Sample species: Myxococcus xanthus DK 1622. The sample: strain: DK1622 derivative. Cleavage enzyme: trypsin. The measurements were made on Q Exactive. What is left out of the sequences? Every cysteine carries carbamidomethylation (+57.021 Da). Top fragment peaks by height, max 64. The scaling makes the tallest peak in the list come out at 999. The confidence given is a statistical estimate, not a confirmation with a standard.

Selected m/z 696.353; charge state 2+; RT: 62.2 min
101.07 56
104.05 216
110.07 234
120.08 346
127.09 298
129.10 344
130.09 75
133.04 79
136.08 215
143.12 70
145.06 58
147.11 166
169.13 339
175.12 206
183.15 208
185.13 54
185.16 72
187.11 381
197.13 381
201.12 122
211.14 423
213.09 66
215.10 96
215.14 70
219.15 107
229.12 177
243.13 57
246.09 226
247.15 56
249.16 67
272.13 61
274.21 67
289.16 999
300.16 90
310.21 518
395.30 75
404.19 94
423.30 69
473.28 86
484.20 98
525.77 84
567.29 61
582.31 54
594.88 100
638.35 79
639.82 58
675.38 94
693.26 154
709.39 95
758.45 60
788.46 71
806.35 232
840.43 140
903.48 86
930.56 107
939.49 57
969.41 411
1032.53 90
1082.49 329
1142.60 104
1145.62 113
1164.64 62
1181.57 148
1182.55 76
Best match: LPVIYICEN(+0.98)NR
Estimated probability: 0.99
Mods: deamidation on N9
Intensity explained: 49%
Cleavages seen: 9 of 10
Protein: Pyruvate dehydrogenase E1 component subunit alpha (pdhA, Q1D8Y8)
Species: Myxococcus xanthus
Observed mass: 1390.691 Da
Assigned peaks: y2 = 289.16; b3 = 310.21; b2 = 211.14; y7 = 969.41; PV internal = 197.13; PV-CO internal = 169.13; y8 = 1082.49; y6 = 806.35; imm. Y = 136.08; a2 = 183.15; y1 = 175.12; y5 = 693.26; y9 = 1181.57; y3 = 404.19; PVIY internal = 473.28; imm. C(cam) = 133.04; a4 = 395.30; b4 = 423.30; y2-NH3 = 272.13; y10 2+ = 639.82